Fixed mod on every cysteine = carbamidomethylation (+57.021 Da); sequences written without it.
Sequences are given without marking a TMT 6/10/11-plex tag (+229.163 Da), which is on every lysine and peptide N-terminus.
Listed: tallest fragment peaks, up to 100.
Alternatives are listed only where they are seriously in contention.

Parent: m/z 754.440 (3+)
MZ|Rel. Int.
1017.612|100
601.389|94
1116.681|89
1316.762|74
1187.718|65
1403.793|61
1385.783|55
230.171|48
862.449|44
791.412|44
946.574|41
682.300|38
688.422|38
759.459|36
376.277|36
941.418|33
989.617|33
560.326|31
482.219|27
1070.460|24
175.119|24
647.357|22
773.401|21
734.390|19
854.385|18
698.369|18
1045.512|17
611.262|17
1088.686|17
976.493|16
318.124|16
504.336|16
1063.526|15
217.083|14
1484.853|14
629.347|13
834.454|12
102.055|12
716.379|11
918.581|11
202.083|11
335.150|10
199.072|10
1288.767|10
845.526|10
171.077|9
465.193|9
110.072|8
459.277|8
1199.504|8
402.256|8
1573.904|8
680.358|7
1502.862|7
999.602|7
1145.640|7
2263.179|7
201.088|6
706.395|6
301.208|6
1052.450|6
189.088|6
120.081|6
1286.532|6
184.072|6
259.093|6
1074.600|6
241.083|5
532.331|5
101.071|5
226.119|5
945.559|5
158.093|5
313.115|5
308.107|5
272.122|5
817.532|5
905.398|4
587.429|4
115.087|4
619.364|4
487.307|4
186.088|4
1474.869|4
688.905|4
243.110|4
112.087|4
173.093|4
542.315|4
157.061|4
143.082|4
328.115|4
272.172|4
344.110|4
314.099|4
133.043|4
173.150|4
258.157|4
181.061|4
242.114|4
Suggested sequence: KNGSTAVAESVASPQK
Estimated probability: 99%
PTMs: only the fixed ones
Monoisotopic mass: 2260.2995 Da
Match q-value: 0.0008
From protein: TP53-binding protein 1 (TP53BP1, Q12888)
Location: 1016-1031
Precursor neutral mass: 2260.298 Da
Fragment ions: 101.07 = immonium Q | 102.06 = immonium E | 171.08 = int. ST-H2O | 173.09 = int. TA | 189.09 = int. ST | 199.07 = int. ES-H2O | 201.09 = int. AE | 217.08 = int. ES | 226.12 = int. PQ | 230.17 = whole tag | 376.28 = y1 | 487.31 = y2-NH3 | 504.34 = y2 | 587.43 = b1 | 601.39 = y3 | 688.42 = y4 | 759.46 = y5 | 817.53 = a4 | 845.53 = b4 | 918.58 = a5 | 945.56 = y7 | 946.57 = b5 | 989.62 = a6 | 999.60 = b6-H2O | 1017.61 = b6 | 1074.60 = y8 | 1088.69 = a7 | 1116.68 = b7 | 1145.64 = y9 | 1187.72 = b8 | 1288.77 = a9 | 1316.76 = b9 | 1385.78 = b10-H2O | 1403.79 = b10 | 1474.87 = a11 | 1484.85 = b11-H2O | 1502.86 = b11 | 1573.90 = b12

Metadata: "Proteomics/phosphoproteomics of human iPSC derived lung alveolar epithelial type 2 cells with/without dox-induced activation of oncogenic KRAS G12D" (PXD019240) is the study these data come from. Source organism: Homo sapiens. Sample conditions: strain: iPSC line with NKX2-1 GFP and SFTPC tdTomato reporters; material: iPSC-derived alveolar epithelial type 2 cells; genotype: doxycycline-inducible KRAS G12D in AAVS1; extract: whole proteome; tmt mix: doxycycline vs vehicle. Proteins were subjected to digestion with trypsin. Acquired on Q Exactive HF-X. Multiply charged fragments may be listed at their singly charged m/z, since the data were charge-deconvoluted.